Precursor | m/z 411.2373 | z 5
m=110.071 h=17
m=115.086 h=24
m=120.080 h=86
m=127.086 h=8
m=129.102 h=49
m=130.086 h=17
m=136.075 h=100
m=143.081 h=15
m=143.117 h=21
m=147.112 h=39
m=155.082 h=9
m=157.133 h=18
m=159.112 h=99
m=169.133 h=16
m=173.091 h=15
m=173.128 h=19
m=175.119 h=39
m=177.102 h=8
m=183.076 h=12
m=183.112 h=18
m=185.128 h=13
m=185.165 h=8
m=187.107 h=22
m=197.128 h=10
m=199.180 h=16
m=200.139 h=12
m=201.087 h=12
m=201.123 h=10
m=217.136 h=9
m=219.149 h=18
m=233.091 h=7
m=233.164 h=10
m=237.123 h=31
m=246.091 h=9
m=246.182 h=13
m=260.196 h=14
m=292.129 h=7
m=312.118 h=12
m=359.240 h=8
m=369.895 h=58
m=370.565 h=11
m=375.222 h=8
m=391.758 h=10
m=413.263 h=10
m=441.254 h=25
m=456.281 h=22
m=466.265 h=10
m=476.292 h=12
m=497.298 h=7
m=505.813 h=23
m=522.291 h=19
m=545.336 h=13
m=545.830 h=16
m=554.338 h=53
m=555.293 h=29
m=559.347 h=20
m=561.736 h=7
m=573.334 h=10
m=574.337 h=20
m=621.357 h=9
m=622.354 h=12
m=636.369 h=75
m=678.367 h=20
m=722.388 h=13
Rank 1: RVGGANYQVPVEVRPVRR
Confidence in the match: 90%
Also possible: none in contention
Formula: C89H150N32O24; Intensity explained: 36%; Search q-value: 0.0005; Neutral mass: 2051.150 Da
Annotation: {"136.075": "imm Y", "120.080": "b2-NH3²⁺", "369.895": "y9³⁺", "554.338": "y9²⁺", "175.119": "y1", "555.293": "b6", "441.254": "b5", "505.813": "y8²⁺", "456.281": "y7²⁺", "545.830": "y9-NH3²⁺", "545.336": "y9-H2O²⁺", "391.758": "y6²⁺", "413.263": "y3-NH3", "177.102": "b4-NH3²⁺", "497.298": "y8-NH3²⁺"}

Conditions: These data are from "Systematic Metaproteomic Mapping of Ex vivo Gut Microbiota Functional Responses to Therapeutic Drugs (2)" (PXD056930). Experimental condition: organism: human gut metagenome; material: feces (ex vivo cultured gut microbiota). For digestion, trypsin was used. Acquired on Orbitrap Exploris 480 with HCD.